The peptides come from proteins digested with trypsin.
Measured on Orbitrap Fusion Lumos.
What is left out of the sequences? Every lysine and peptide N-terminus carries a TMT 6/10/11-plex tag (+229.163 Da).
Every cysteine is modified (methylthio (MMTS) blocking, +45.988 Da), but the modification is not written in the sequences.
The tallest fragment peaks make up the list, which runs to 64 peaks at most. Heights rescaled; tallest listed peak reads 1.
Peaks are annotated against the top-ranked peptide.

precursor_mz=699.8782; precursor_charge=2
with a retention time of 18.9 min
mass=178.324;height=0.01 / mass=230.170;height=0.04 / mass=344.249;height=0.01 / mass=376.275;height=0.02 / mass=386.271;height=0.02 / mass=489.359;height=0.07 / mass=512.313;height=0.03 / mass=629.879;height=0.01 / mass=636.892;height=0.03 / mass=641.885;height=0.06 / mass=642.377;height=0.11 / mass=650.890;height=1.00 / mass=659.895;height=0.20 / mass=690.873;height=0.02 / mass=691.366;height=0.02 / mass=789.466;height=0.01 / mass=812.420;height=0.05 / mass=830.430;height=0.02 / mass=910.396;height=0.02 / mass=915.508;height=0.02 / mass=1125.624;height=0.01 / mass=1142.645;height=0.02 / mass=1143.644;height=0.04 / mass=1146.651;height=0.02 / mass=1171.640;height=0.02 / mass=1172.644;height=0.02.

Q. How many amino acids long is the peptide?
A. Number of residues: 8.

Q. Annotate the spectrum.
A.
  376.275 y_1
  489.359 y_2
  789.466 y_5
  386.271 b_1
  910.396 b_6
  915.508 y_7-H3PO4
  512.313 b_3-H3PO4
  812.420 b_6-H3PO4
  650.890 parent-H3PO4 2+
  690.873 parent-H2O 2+
  691.366 parent-NH3 2+
  230.170 whole tag

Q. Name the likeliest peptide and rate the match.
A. RGS[Phospho]QGDIK
Confidence in the match: 99%

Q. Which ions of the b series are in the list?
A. b1 and b6.

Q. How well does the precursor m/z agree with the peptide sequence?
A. With a calculated m/z of 699.8790, the error comes to -1.1 ppm.

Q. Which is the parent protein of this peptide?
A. PDZ and LIM domain protein 5 (Pdlim5, Q8CI51), residues 226 to 233.

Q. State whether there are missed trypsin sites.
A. Missed sites: 1, after R1.